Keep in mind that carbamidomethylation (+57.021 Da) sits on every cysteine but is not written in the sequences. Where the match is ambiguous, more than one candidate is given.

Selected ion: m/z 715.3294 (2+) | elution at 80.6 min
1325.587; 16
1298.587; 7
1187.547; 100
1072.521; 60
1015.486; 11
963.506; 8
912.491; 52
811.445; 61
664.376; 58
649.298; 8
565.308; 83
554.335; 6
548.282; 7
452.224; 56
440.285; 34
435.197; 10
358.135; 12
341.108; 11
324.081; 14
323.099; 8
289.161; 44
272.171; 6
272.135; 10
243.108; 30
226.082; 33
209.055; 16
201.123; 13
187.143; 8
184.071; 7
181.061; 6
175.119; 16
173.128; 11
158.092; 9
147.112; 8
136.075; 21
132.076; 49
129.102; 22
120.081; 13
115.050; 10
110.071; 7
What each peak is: 115.050 GG internal; 120.081 imm(F); 136.075 imm(Y); 158.092 y1-NH3; 175.119 y1; 226.082 b2-NH3; 243.108 b2; 272.135 y3-NH3; 289.161 y3; 341.108 b3-NH3; 358.135 b3; 435.197 y4-NH3; 452.224 y4; 548.282 y5-NH3; 565.308 y5; 649.298 y11-H2O++; 664.376 y6; 811.445 y7; 912.491 y8; 1072.521 y9; 1187.547 y10; 1298.587 y11-NH3
Leading candidate: NQDCTFVLYGGR (0.99)
Chemical formula: C61H92N18O20S; Share of listed intensity explained: 74%; Bonds covered: 9 of 11; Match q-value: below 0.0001; Protein: MRC (MEDL_31653, A0A8S3SIN1); Location: 546-557; Species: Mytilus edulis; Neutral mass: 1428.644 Da; Order not shown by the fragments: N1-Q2

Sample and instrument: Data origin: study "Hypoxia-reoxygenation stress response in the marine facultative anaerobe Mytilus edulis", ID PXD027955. Sample source (organism): Mytilus edulis. The sample: material: digestive gland mitochondria; extract: phosphoprotein enrichment; treatment: hypoxia-reoxygenation (10 min anoxia, 15 min reoxygenation). The digest was prepared with trypsin. Instrument = Q Exactive.